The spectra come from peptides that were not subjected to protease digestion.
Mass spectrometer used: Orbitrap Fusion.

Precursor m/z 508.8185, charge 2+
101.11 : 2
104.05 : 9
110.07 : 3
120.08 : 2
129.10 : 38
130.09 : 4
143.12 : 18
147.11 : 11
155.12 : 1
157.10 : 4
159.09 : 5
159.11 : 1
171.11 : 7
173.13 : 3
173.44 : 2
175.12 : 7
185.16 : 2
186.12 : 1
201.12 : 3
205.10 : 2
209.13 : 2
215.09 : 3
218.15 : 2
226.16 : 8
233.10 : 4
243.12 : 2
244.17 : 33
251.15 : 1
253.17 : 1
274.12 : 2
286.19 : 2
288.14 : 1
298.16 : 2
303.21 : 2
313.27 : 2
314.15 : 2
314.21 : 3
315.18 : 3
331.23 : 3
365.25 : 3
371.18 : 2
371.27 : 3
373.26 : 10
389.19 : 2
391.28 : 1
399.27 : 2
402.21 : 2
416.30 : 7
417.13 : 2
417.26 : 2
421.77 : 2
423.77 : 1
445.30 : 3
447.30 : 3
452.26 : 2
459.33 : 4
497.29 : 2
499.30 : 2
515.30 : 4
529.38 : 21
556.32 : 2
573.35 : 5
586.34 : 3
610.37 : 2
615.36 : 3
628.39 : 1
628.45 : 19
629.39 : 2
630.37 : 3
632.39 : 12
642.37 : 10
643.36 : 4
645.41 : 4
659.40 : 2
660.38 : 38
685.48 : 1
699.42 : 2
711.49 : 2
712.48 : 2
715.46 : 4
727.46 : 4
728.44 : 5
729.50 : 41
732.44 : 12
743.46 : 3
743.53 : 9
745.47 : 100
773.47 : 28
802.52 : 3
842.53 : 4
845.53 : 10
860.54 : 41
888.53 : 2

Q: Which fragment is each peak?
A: {"y1": 175.12, "y2": 303.21, "y3": 416.30, "y4": 529.38, "y5": 628.45, "y6": 729.50, "y6^2": 365.25, "y7": 860.54, "b2": 157.10, "b3": 288.14, "b4": 389.19, "y2-NH3": 286.19, "y3-NH3": 399.27, "y6-H2O": 711.49, "y6-NH3": 712.48, "b4-H2O": 371.18, "a2": 129.10, "int. TVL": 314.21, "imm. K": 101.11, "imm. M": 104.05}

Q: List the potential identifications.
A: GVMTVLIKR
Assignment confidence: 99%

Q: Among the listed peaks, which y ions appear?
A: y1, y2, y3, y4, y5, y6 and y7.

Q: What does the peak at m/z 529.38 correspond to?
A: The peak at m/z 529.38 comes from y4, that is, the last 4 residues (LIKR), charge 1+.

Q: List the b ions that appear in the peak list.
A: b2, b3 and b4.

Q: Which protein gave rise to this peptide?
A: Heat shock cognate 71 kDa protein (HSPA8, P11142), residues 408 to 416.